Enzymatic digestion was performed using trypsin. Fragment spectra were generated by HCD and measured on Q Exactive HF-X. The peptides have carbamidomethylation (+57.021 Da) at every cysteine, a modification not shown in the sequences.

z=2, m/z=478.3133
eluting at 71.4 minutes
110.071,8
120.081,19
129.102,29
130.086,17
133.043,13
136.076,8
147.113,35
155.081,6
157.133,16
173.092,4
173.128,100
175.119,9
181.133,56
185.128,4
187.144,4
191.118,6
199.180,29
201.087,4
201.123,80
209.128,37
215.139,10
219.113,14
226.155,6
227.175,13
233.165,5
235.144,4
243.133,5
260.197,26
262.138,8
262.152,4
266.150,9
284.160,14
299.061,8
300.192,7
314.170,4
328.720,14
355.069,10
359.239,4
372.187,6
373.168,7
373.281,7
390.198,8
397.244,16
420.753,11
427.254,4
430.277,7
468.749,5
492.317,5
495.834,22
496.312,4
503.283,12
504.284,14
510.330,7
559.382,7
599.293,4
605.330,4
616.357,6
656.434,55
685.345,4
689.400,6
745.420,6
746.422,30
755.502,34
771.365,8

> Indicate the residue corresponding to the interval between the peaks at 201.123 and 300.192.
With a residue mass of 99.068, valine (V) matches the gap of 99.069.

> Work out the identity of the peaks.
mz,ion
173.13,a2
201.12,b2
656.43,y6
147.11,y1
755.50,y7
129.10,y1-18
199.18,LL-28 internal
260.20,y2
130.09,y1-17
397.24,b4
328.72,y6^2
284.16,VPS internal
227.18,LL internal
266.15,VPS-18 internal
510.33,PSVLL internal
373.28,y3
559.38,y5
300.19,b3

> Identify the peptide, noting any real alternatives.
1) TVVPSVLLK 0.99

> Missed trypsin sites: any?
None.

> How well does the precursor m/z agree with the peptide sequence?
The mass error is +0.7 ppm, as the calculated m/z is 478.3130.